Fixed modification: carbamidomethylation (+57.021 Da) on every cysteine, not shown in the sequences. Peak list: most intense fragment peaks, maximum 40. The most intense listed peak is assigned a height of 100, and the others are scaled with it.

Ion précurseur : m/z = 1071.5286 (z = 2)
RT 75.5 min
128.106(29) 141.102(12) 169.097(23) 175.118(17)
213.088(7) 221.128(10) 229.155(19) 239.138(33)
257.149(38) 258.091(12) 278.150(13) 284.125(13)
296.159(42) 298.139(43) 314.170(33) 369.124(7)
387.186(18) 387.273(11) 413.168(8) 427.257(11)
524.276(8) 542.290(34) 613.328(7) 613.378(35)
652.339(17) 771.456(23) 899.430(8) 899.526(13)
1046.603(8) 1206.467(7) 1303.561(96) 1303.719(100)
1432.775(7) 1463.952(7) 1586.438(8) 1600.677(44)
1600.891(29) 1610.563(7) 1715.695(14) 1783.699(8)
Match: (+42.01)-ITGLDPAEPCFQGTPELVR
Match confidence: good
Mods: acetylation on the N-terminus | Calculated mass: 2141.0463 Da | Bond coverage: 8 of 18 | Source protein: Pancreatic triacylglycerol lipase (PNLIP, P16233) | Observed mass: 2141.043 Da
Fragment ions: [(128.11, "a1+"), (175.12, "y1+"), (229.16, "a2+"), (239.14, "b2-H2O+"), (257.15, "b2+"), (284.13, "int(DPA)"), (296.16, "b3-H2O+"), (298.14, "int(PAE)"), (314.17, "b3+"), (387.19, "int(TGLD)"), (387.27, "y3+"), (413.17, "int(DPAE)"), (427.26, "b4+"), (524.28, "b5-H2O+"), (542.29, "b5+"), (613.38, "y5+"), (652.34, "y11++")]

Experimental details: Derived from Homo sapiens. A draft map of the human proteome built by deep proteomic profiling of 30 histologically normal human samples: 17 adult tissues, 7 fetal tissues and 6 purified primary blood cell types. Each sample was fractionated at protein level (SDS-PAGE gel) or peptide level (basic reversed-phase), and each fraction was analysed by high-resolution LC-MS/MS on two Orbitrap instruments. Sample details: clinical group: histologically normal; time: adult; material: pancreas; extract: SDS-PAGE gel protein fractionation; method: gel fractionation, LTQ Orbitrap Elite; fraction: 14. Protein cleavage by trypsin. Fragmentation was carried out by HCD.